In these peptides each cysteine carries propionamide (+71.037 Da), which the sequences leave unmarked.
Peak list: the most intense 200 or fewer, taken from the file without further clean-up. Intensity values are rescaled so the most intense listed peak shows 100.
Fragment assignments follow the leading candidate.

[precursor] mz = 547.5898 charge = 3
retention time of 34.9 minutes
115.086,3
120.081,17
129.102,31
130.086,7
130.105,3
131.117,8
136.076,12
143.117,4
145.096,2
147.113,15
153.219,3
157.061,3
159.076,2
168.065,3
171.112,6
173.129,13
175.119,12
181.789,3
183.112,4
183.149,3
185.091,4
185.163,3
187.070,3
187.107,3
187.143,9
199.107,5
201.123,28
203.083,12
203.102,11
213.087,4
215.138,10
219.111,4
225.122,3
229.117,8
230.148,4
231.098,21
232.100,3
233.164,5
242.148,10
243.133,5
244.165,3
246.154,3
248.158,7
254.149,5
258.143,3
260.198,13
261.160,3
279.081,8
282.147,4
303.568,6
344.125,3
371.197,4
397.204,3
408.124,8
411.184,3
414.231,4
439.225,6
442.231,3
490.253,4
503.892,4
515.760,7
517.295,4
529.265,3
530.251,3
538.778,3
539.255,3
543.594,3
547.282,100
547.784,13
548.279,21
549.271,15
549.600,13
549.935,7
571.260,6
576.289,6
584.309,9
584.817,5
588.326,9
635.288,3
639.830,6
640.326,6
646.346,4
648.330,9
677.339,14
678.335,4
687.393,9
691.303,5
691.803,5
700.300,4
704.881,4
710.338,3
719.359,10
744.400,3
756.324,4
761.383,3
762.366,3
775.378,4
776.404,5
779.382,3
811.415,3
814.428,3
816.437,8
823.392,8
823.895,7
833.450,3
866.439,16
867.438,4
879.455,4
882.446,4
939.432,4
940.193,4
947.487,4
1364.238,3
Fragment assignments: 175.12 (y1 +R) | 439.23 (y3 +YT) | 576.29 (y4 +H) | 677.34 (y5 +T) | 776.40 (y6 +V) | 571.26 (y9++ +SDY) | 700.30 (y11++ +EE) | 242.15 (b2 +LQ) | 371.20 (b3 +E) | 691.30 (y11-H2O++) | 225.12 (b2-NH3) | 136.08 (imm(Y)) | 691.80 (y11-H2O++ M+1)
Peptide candidates:
1. LQEESDYVTHYTR (90%)
Chemical formula: C71H105N19O26 | Theoretical neutral mass: 1639.7478 Da | Mass error: -0.1 ppm | Bond coverage: 8 of 12 | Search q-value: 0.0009 | Species: Bos taurus | Precursor neutral mass: 1639.748 Da | Order taken from the database: L1-Q2, S5-Y7, Y11-T12

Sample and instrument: Taxon: Bos taurus. Recorded for this sample: strain: German Holstein; material: kidney cortex and medulla; medium: total mixed ration, 15% crude protein. The digesting enzyme was trypsin. Measurements were performed with Q Exactive HF as the instrument.